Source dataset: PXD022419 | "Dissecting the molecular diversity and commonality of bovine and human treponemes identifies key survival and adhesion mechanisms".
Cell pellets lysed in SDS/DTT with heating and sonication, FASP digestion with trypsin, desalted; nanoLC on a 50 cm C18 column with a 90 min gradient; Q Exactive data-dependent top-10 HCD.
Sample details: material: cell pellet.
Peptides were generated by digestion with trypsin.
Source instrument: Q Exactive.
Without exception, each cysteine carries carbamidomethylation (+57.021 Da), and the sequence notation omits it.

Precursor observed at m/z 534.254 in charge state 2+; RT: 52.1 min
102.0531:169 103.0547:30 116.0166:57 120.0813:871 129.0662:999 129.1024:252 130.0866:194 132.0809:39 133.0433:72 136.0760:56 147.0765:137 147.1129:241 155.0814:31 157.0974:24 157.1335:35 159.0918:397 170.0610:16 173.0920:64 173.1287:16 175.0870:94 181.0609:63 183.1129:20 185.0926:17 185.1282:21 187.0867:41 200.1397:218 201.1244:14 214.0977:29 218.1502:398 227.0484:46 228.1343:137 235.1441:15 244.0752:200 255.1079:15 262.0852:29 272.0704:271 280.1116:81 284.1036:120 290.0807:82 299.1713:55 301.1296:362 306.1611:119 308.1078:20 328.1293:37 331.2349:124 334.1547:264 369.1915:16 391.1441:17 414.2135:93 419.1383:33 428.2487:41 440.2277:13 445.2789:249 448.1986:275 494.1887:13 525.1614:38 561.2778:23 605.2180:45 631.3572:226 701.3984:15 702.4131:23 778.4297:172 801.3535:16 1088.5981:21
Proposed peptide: ECFWNIAK (confidence 99%)
Formula: C49H70N12O13S; Bond coverage: 6 of 7; Neutral mass: 1066.493 Da; Residues the ladder does not order: E1-C2
Explained peaks:
F immonium: 120.0813
y2: 218.1502
W immonium: 159.0918
int(WN): 301.1296
int(FWN): 448.1986
b2-H2O: 272.0704
int(FW): 334.1547
y1-H2O: 129.1024
y4: 445.2789
y1: 147.1129
y5: 631.3572
y2-H2O: 200.1397
y1-NH3: 130.0866
y6: 778.4297
a1: 102.0531
int(NI): 228.1343
y3: 331.2349
int(FW-CO): 306.1611
int(WNI): 414.2135
b2: 290.0807
int(CF-CO): 280.1116
C(cam) immonium: 133.0433
int(NIA): 299.1713
b4-H2O: 605.2180
y4-NH3: 428.2487
int(IA-CO): 157.1335
b3-H2O: 419.1383
a1 isotope: 103.0547
a2: 262.0852
int(IA): 185.1282
int(CF): 308.1078
y2-NH3: 201.1244
int(CFW): 494.1887